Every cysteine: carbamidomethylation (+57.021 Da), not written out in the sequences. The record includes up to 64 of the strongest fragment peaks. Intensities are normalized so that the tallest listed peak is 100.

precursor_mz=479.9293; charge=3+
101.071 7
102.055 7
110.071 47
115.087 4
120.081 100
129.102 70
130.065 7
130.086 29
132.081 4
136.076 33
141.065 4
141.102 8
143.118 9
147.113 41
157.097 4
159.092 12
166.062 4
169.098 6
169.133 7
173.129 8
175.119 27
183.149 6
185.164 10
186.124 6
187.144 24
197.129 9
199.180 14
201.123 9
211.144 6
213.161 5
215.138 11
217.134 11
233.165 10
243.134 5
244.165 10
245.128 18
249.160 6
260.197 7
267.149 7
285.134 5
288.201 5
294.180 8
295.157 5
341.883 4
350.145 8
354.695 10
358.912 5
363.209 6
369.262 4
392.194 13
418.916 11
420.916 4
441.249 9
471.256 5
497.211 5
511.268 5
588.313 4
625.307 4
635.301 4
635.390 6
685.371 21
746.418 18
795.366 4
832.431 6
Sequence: KKPDHFPFFFK - 0.99
Modified residues: none | Formula: C74H100N16O14 | Matched intensity: 50% | Bonds covered: 7 of 10 | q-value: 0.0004 | From protein: RNA helicase aquarius (AQR, O60306) | Species: Homo sapiens | Measured neutral mass: 1436.766 Da | Stretches of unproven order: P3-H5
Peak identities:
101.071 7 ?
102.055 7 ?
110.071 47 H immonium
115.087 4 ?
120.081 100 F immonium
129.102 70 b2 2+
130.065 7 ?
130.086 29 y1-NH3
132.081 4 ?
136.076 33 ?
141.065 4 ?
141.102 8 ?
143.118 9 ?
147.113 41 y1
157.097 4 ?
159.092 12 ?
166.062 4 ?
169.098 6 ?
169.133 7 ?
173.129 8 ?
175.119 27 ?
183.149 6 ?
185.164 10 ?
186.124 6 ?
187.144 24 ?
197.129 9 ?
199.180 14 ?
201.123 9 ?
211.144 6 ?
213.161 5 ?
215.138 11 ?
217.134 11 internal FP-CO
233.165 10 ?
243.134 5 ?
244.165 10 ?
245.128 18 internal FP
249.160 6 ?
260.197 7 ?
267.149 7 ?
285.134 5 internal HF
288.201 5 ?
294.180 8 y2
295.157 5 b5-NH3 2+
341.883 4 ?
350.145 8 internal PDH
354.695 10 ?
358.912 5 ?
363.209 6 ?
369.262 4 ?
392.194 13 internal FPF
418.916 11 ?
420.916 4 ?
441.249 9 y3
471.256 5 ?
497.211 5 internal PDHF
511.268 5 ?
588.313 4 y4
625.307 4 ?
635.301 4 ?
635.390 6 ?
685.371 21 y5
746.418 18 ?
795.366 4 ?
832.431 6 y6

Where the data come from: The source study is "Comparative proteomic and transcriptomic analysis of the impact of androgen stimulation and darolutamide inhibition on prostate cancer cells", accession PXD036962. The analysed material came from Homo sapiens. Sample conditions: strain: VCaP; material: prostate cancer cell line. Protease: trypsin. Mass spectrometer Q Exactive Plus, fragmentation HCD.